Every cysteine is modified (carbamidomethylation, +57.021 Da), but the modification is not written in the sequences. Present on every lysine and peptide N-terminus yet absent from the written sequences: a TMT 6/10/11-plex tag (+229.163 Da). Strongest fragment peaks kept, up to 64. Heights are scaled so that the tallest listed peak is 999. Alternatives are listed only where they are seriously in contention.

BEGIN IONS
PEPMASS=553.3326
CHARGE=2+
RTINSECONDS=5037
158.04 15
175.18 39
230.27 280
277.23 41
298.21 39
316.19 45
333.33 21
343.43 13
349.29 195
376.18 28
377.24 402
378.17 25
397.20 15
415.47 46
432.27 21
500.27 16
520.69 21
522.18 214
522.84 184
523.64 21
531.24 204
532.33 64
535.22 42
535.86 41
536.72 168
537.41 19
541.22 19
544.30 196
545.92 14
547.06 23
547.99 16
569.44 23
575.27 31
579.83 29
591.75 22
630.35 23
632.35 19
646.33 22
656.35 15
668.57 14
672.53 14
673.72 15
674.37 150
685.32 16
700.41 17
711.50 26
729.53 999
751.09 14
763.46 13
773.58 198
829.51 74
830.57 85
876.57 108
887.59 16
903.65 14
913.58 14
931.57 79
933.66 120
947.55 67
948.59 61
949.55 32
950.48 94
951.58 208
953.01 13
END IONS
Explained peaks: [(175.18, "y1"), (333.33, "y3"), (432.27, "y4"), (531.24, "y5"), (729.53, "y7"), (377.24, "b1"), (575.27, "b3"), (674.37, "b4"), (773.58, "b5"), (830.57, "b6"), (931.57, "b7"), (316.19, "y3-17"), (711.50, "y7-18"), (349.29, "a1"), (646.33, "a4"), (544.30, "parent-18^2"), (378.17, "b1 iso1"), (532.33, "y5 iso1")]
Call: FPTVVGTR
Probability: 0.99
Close rivals: -
Mods: only the fixed ones
Chemical formula: C48[13C]4H85N12[15N]O13
Mass error: +1.1 ppm
Explained intensity: 55%
Backbone bonds with an ion: 6 of 7
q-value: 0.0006
Source protein: 60S ribosomal protein L10a (PAPYR_5675, A0ABQ8UKK6)
Position in protein: 138-145
Taxon: Paratrimastix pyriformis
Measured neutral mass: 1104.651 Da
Residues the ladder does not order: P2-T3

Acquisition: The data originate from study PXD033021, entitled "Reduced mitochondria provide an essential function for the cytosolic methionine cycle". Sampled organism(s): Paratrimastix pyriformis. Proteins were subjected to digestion with trypsin. Mass spectrometer: Orbitrap Fusion. Fragmentation method: CID. Expect fragment mass errors of up to 0.5 m/z.